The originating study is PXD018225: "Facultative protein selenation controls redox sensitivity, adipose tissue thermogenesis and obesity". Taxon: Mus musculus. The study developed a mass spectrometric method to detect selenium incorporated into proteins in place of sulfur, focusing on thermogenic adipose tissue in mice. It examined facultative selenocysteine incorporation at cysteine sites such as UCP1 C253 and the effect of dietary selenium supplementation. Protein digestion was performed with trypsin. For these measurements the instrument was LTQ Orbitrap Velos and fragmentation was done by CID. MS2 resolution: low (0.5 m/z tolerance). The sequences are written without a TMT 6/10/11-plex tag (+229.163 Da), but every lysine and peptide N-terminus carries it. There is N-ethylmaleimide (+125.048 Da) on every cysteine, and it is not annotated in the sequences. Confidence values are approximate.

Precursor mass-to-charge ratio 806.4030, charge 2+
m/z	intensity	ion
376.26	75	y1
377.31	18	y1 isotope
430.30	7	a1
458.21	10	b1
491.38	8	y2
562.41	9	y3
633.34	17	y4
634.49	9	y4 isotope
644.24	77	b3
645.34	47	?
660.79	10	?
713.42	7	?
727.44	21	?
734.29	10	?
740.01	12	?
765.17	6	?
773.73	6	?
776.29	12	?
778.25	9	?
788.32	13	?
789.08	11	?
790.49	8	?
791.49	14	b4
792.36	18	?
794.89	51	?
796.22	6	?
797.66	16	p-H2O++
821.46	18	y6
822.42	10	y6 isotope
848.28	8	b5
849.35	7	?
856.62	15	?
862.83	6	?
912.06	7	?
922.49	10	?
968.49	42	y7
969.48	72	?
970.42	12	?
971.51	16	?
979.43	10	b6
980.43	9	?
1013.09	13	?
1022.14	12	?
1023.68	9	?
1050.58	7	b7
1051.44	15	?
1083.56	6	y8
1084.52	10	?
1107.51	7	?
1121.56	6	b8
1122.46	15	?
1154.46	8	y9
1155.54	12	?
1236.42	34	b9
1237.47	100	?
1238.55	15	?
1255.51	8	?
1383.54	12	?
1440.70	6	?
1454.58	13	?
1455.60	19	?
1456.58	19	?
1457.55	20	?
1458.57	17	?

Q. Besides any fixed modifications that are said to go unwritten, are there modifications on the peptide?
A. No modifications to list.

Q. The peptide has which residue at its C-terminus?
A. Lysine, i.e. K.

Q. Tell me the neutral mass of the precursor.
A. 1610.791 Da, the result of (m/z minus 1.00728) times 2.

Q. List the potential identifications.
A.
1. CADFGMAADK	secure, 99%